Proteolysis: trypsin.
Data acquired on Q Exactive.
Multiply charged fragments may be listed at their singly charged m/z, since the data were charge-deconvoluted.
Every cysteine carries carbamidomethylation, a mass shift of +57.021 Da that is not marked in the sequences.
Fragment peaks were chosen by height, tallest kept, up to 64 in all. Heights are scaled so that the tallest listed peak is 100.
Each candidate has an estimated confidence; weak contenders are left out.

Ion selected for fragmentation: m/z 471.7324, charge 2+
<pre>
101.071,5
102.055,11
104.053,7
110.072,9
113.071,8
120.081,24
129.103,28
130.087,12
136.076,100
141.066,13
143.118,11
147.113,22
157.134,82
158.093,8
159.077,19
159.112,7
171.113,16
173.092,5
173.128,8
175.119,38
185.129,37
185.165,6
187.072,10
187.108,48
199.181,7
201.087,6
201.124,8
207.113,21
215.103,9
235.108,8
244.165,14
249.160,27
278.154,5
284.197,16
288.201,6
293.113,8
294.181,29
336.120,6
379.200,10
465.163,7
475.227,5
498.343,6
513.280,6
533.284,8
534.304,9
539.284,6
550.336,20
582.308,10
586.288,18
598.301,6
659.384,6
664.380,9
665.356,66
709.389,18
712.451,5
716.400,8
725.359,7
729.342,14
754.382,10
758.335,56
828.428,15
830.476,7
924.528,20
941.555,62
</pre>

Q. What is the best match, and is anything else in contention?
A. ALGDYEFK - 98%

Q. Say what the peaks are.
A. 147.113 [y1], 294.181 [y2], 586.288 [y4], 758.335 [y6], 185.129 [b2], 129.103 [y1-H2O], 130.087 [y1-NH3], 157.134 [a2], 336.120 [internal GDY], 465.163 [internal GDYE], 102.055 [imm(E)], 120.081 [imm(F)], 136.076 [imm(Y)]